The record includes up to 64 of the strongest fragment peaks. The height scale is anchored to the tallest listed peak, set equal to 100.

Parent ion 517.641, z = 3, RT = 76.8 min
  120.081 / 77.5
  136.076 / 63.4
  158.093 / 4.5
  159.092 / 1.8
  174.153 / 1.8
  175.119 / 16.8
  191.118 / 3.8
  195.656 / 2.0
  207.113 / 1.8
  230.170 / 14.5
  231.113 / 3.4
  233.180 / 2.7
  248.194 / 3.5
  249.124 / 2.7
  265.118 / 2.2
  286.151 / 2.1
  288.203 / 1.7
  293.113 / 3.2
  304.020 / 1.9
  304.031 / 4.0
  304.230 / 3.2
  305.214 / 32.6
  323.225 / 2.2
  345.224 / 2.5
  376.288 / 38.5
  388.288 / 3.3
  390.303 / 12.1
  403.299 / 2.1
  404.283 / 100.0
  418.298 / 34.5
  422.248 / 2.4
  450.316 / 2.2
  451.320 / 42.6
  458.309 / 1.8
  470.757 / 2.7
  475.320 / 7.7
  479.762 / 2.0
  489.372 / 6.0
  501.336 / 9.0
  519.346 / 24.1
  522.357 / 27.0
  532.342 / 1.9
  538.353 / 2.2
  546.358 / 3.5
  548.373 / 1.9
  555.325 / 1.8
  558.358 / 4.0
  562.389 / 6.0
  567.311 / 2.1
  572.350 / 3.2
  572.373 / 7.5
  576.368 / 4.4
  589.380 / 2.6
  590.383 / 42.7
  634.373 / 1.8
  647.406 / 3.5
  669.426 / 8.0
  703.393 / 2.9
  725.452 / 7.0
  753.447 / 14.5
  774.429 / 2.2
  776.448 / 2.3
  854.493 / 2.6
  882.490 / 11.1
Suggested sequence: (tmtpro)-LTAYEFAK(tmtpro), probability 0.99
Modifications: a TMTpro tag on the N-terminus and a TMTpro tag on K8 | Formula: C61[13C]14H117N11[15N]4O19 | Monoisotopic mass: 1549.9001 Da | Cleavages seen: 7 of 7 | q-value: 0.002 | Neutral mass: 1549.901 Da | Stretches of unproven order: none
Marked peaks: Imm-F 120.081, Imm-Y 136.076, int. YE-CO 265.118, int. YE 293.113, whole tag 305.214, a1 390.303, b1 418.298, y1 451.320, b2-H2O 501.336, b2 519.346, y2 522.357, a3 562.389, y7^2 567.311, b3-H2O 572.373, b3 590.383, y3 669.426, a4 725.452, b4 753.447, a5 854.493, b5 882.490

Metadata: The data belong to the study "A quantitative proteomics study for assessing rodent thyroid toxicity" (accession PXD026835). Organism of origin: Rattus norvegicus. Sample details: strain: Wistar (RjHan:WI), male; material: liver; fraction: 1. Peptides were generated by digestion with trypsin. How were the spectra acquired? On Q Exactive HF, using HCD.